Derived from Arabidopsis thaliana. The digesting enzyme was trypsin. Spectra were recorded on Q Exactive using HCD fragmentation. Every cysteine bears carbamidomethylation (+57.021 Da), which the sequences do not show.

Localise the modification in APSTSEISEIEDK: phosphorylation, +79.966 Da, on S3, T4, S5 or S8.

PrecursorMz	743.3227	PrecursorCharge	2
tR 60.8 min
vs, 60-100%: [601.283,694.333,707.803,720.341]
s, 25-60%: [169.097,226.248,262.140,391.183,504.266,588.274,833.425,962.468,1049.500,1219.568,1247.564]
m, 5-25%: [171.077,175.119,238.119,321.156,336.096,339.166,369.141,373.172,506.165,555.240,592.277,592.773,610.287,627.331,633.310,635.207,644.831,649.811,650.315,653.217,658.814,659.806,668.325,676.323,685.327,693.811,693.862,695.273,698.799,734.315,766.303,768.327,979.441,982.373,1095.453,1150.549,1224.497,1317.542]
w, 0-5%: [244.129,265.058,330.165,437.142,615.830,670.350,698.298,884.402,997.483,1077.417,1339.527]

Ion evidence (b3 at 336.096 and y10 at 1150.549) fits S3, not T4. With the modification on S3 there is a fit to b3 at 336.096, y9 at 1049.500 and y10 at 1150.549; with it on S5 there is not. Take y6 at 720.341, y7 at 833.425 and y9 at 1049.500: this evidence fits S3 and not S8. Site: S3. Peptide: APS[Phospho]TSEISEIEDK.

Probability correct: 0.99
Matched peaks: 169.10 b2; 238.12 b3-H3PO4; 244.13 y2-H2O; 262.14 y2; 265.06 internal PS[Phospho]; 330.17 internal SEI; 336.10 b3; 339.17 b4-H3PO4; 373.17 y3-H2O; 391.18 y3; 437.14 b4; 504.27 y4; 506.17 b5-H2O; 555.24 b6-H3PO4; 610.29 y11-H3PO4^2; 633.31 y5; 635.21 b6-H2O; 653.22 b6; 658.81 y12-H3PO4^2; 668.33 b7-H3PO4; 694.33 p-H3PO4^2; 698.80 y12-H2O^2; 707.80 y12^2; 720.34 y6; 734.32 p-H2O^2; 766.30 b7; 833.43 y7; 884.40 b9-H3PO4; 962.47 y8; 982.37 b9; 997.48 b10-H3PO4; 1049.50 y9; 1095.45 b10; 1150.55 y10; 1219.57 y11-H3PO4; 1224.50 b11; 1317.54 y11; 1339.53 b12